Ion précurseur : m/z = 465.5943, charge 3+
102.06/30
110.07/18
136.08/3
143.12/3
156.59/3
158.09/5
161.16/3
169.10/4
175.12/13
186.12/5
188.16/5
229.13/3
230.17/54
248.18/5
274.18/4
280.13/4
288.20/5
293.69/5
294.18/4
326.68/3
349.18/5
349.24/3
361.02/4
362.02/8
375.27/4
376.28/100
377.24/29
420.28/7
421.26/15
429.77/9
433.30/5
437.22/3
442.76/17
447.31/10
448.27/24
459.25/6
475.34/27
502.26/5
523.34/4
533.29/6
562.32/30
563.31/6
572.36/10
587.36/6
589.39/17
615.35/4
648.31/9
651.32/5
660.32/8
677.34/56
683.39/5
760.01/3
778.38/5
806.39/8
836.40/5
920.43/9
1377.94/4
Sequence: [+229.1629]-FANDENVK[+229.1629], 0.99
Modified residues: a TMT 6/10/11-plex tag on the N-terminus and a TMT 6/10/11-plex tag on K8
Backbone bonds with an ion: 7 of 7
Taxon: Gallus gallus
Stretches of unproven order: none
Labelled peaks: 376.28 is y(1), 475.34 is y(2), 589.39 is y(3), 377.24 is b(1), 448.27 is b(2), 562.32 is b(3), 677.34 is b(4), 806.39 is b(5), 920.43 is b(6), 572.36 is y(3)-NH3, 660.32 is b(4)-NH3, 349.24 is a(1), 420.28 is a(2), 102.06 is immonium E, 230.17 is whole tag

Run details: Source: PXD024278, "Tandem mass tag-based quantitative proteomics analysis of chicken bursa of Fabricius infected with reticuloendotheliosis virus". The specimen is from Gallus gallus. Recorded for this sample: strain: specific-pathogen-free chicken; material: bursa of Fabricius; fraction: 5. The protease used was trypsin. Instrument and fragmentation method: Q Exactive Plus, HCD.